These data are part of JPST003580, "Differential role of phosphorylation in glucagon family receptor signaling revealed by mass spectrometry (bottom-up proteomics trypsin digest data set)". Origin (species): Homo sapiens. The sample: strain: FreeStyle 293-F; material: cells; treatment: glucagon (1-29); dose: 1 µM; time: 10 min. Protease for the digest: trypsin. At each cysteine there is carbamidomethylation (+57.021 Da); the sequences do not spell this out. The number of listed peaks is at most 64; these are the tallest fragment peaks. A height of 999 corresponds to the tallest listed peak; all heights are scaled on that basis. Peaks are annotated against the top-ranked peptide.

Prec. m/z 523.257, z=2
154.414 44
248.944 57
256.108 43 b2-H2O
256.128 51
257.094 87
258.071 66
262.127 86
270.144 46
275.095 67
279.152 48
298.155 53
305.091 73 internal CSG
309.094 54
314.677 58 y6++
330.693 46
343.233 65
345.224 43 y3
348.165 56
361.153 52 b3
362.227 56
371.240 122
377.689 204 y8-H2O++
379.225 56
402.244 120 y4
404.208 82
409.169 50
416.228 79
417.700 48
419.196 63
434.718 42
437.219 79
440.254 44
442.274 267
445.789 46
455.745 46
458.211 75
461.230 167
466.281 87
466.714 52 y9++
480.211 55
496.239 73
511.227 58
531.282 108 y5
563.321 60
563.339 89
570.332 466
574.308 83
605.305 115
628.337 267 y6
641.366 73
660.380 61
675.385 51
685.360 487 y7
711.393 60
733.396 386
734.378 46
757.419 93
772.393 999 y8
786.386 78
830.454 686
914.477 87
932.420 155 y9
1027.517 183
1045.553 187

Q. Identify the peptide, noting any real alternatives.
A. LCSGPEGGLR
Confidence: high, 99%
Close rivals: -